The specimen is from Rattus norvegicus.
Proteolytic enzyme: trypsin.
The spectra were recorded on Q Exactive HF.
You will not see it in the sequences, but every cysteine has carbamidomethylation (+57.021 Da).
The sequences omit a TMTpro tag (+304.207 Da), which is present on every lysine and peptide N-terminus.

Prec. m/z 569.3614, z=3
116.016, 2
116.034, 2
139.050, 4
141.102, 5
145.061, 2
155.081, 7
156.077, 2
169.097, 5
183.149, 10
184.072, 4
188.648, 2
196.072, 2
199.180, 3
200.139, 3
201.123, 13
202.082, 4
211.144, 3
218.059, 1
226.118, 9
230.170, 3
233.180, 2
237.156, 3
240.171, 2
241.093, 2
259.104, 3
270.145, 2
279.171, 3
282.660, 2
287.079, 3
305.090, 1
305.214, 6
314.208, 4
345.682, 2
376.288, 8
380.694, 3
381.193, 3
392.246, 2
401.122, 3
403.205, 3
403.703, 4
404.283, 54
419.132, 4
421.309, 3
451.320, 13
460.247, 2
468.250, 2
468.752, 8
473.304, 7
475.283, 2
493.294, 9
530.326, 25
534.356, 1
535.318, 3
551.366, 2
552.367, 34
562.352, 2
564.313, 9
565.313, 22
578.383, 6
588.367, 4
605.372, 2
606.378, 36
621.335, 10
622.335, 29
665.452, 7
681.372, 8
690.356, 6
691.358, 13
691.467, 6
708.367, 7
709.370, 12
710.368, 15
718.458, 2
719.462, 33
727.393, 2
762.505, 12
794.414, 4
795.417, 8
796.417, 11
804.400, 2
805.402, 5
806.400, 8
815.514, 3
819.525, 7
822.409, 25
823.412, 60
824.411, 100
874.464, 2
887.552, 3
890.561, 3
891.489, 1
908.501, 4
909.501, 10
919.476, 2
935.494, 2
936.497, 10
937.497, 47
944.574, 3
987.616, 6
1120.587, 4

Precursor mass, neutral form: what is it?
Mass (neutral) 1705.062 Da, computed as (m/z − 1.00728) × 3.

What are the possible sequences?
1. STLIPAGPITK (0.99)

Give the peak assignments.
m/z 226.118: PAG internal
m/z 305.214: tag ion
m/z 392.246: b1
m/z 451.320: y1
m/z 475.283: b2-H2O
m/z 493.294: b2
m/z 534.356: y2-H2O
m/z 552.367: y2
m/z 578.383: a3
m/z 588.367: b3-H2O
m/z 606.378: b3
m/z 665.452: y3
m/z 691.467: a4
m/z 719.462: b4
m/z 762.505: y4
m/z 819.525: y5
m/z 887.552: b6
m/z 890.561: y6
m/z 944.574: b7
m/z 987.616: y7

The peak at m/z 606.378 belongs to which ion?
At m/z 606.378 the ion is b3, which denotes the first 3 residues (STL), charge 1+.

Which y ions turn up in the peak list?
y1, y2, y3, y4, y5, y6 and y7.

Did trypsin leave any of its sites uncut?
Zero missed sites.